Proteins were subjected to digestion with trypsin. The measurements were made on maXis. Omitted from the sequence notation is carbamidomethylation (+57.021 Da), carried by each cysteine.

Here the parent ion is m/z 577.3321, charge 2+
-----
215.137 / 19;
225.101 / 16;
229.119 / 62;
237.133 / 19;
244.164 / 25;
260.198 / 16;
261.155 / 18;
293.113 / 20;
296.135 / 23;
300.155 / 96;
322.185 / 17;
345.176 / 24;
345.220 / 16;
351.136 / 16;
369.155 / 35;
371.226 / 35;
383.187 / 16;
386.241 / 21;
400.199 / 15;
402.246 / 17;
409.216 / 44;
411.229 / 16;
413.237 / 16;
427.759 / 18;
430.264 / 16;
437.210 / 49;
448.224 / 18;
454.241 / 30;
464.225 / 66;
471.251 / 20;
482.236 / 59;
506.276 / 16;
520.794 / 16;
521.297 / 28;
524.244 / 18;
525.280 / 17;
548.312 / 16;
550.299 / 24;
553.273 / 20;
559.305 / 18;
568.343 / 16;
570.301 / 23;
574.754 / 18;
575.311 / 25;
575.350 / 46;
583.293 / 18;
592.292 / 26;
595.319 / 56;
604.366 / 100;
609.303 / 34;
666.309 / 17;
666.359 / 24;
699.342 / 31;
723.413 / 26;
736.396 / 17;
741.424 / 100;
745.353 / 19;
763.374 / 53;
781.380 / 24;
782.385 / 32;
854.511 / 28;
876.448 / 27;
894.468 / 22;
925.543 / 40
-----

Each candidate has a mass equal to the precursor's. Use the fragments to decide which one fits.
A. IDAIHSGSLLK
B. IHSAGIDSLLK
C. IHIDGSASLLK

Answer A: IDAIHSGSLLK.

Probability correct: 99%
Peaks accounted for: 260.198 = y(2) | 604.366 = y(6) | 741.424 = y(7) | 854.511 = y(8) | 427.759 = y(8) 2+ | 925.543 = y(9) | 520.794 = y(10) 2+ | 229.119 = b(2) | 300.155 = b(3) | 413.237 = b(4) | 550.299 = b(5) | 781.380 = b(8) | 894.468 = b(9) | 723.413 = y(7)-H2O | 763.374 = b(8)-H2O | 876.448 = b(9)-H2O | 322.185 = int AIH | 345.176 = int SGSL | 409.216 = int AIHS